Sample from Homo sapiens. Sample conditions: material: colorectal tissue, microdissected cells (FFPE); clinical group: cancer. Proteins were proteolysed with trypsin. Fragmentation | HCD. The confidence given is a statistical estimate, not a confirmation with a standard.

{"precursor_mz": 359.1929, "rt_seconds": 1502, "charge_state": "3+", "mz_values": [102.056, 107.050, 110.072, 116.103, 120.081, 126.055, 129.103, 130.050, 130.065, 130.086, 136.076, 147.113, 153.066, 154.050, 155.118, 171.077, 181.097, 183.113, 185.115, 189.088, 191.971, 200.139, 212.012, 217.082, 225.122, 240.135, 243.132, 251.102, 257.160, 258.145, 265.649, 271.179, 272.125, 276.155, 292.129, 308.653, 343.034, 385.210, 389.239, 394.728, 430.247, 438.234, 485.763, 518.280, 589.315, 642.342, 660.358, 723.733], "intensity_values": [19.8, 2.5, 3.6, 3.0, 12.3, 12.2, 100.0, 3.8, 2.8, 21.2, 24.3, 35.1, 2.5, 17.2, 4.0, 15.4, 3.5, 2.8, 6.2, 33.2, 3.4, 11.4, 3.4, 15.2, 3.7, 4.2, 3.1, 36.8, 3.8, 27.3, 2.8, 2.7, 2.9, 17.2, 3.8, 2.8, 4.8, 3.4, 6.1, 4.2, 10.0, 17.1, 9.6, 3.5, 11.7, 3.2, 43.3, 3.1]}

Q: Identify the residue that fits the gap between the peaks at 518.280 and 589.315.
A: The peaks are 71.035 apart, matching alanine (A) with residue mass 71.037.

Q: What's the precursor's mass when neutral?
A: 1074.557 Da, from (m/z − 1.00728) × 3.

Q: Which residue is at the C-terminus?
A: K (lysine).

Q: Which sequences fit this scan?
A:
1. SEAKAAELEK (firm)

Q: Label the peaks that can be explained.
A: 102.056 -> E immonium; 129.103 -> y1-H2O; 130.086 -> y1-NH3; 147.113 -> y1; 189.088 -> a2; 200.139 -> internal-AK; 217.082 -> b2; 225.122 -> internal-EL-H2O; 243.132 -> internal-EL; 258.145 -> y2-H2O; 271.179 -> internal-AKA; 272.125 -> internal-AAE; 276.155 -> y2; 385.210 -> internal-AAEL; 389.239 -> y3; 394.728 -> y7²⁺; 430.247 -> y8²⁺; 485.763 -> y9-H2O²⁺; 518.280 -> y4; 589.315 -> y5; 642.342 -> y6-H2O; 660.358 -> y6